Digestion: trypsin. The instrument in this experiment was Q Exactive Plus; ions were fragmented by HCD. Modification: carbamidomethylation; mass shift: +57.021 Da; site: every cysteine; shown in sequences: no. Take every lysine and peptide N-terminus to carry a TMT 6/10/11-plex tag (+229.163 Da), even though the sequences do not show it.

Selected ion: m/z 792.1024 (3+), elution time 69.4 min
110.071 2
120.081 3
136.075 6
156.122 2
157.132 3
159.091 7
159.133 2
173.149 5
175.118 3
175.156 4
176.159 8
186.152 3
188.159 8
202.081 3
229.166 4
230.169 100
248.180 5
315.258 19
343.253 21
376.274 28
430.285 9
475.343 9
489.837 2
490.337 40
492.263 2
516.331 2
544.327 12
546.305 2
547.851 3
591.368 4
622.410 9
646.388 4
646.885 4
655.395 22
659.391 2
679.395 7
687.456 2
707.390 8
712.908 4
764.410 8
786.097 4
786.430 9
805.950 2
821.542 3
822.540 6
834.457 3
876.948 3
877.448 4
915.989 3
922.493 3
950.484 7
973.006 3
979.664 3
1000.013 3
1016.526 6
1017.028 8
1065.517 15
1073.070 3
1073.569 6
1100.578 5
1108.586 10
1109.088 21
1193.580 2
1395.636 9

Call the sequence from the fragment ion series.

The 3+ precursor ion, m/z 792.1024, has neutral mass 2373.285 Da.

y ladder, read from the C-terminal end, beginning with water plus a proton (19.018):
y1 376.274: +357.256 = K(+229.16)
y2 475.343: +99.069 = V
y3 622.410: +147.067 = F
y4 979.664: +357.254 = K(+229.16)
From: last y ion; to: whole peptide (MH+); difference: 1394.63 = residues not identified by this step

The b-ion series, read from the N-terminus, with a start of 1.007 (one proton):
b1 343.253: +342.246 = L/I with the terminal +229.16
b2 430.285: +87.032 = S
b3 544.327: +114.042 = N
b4 707.390: +163.063 = Y
b5 764.410: +57.020 = G
b6 950.484: +186.074 = W
b7 1065.517: +115.033 = D
b8 1193.580: +128.063 = Q
b10 1395.636: +202.056 = tentatively D + S, order unknown

What the steps support is LSNYGWDQ[gap 202.056]KFVK; they leave the rest open. Mass does not tell L from I, so L stands for either.

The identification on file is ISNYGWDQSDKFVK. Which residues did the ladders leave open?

202.056 = SD (calculated 202.059)
Whole peptide: calculated 2373.294 Da, measured 2373.285.

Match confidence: very strong
Labelled peaks: 120.081 imm. F | 136.075 imm. Y | 159.091 imm. W | 202.081 internal SN | 230.169 cleaved tag | 315.258 a1 | 343.253 b1 | 376.274 y1 | 430.285 b2 | 475.343 y2 | 490.337 y4^2+ | 516.331 a3 | 544.327 b3 | 547.851 y5^2+ | 591.368 y6^2+ | 622.410 y3 | 646.388 y7-18^2+ | 646.885 y7-17^2+ | 655.395 y7^2+ | 679.395 a4 | 707.390 b4 | 712.908 y8^2+ | 764.410 b5 | 786.097 precursor-18^3+ | 786.430 precursor-17^3+ | 805.950 y9^2+ | 834.457 y10^2+ | 876.948 b11^2+ | 877.448 b11^2+ iso1 | 915.989 y11^2+ | 922.493 a6 | 950.484 b6 | 973.006 y12^2+ | 979.664 y4 | 1000.013 b13^2+ | 1016.526 y13^2+ | 1017.028 y13^2+ iso1 | 1065.517 b7 | 1193.580 b8 | 1395.636 b10